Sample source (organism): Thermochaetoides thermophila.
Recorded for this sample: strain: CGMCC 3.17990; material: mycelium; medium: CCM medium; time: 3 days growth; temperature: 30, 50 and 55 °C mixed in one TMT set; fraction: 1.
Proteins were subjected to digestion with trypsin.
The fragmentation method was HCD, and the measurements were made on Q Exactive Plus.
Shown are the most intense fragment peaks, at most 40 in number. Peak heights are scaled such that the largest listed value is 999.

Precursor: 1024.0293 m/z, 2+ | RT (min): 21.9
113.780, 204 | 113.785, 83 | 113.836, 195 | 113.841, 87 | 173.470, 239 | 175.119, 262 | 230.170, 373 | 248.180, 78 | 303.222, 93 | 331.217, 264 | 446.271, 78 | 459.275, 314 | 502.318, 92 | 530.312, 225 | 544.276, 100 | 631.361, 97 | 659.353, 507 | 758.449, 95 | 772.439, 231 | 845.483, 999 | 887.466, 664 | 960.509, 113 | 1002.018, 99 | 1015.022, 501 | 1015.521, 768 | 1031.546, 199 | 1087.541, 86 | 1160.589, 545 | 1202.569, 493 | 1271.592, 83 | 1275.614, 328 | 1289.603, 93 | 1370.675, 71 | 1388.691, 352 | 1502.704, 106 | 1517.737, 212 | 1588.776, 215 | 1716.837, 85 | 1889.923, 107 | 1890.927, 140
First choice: (tmt)-TQAEIDEAN(deam)SVNVASLR
Conf.: 99%
Chemical formula: C82[13C]4H144N23[15N]O33
Calculated monoisotopic mass: 2046.0432 Da
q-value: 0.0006
From protein: Cytochrome b-c1 complex subunit Rieske, mitochondrial (CTHT_0036520, G0S7E0)
Residues: 140-156
Species: Chaetomium thermophilum
Stretches of unproven order: V11-N12, A14-L16
Fragment annotation:
845.483 → y8
1015.521 → parent-NH3++
887.466 → b6
1160.589 → y11
659.353 → b4
1015.022 → parent-H2O++
1202.569 → b9
230.170 → cleaved tag
1275.614 → y12
459.275 → b2
331.217 → b1
175.119 → y1
772.439 → b5
530.312 → b3
1588.776 → y15
1517.737 → y14
1031.546 → y10
960.509 → y9
1502.704 → b12
631.361 → a4
758.449 → y7
303.222 → a1
1289.603 → b10
502.318 → a3
1087.541 → b8
1716.837 → y16
1271.592 → b10-H2O
446.271 → y4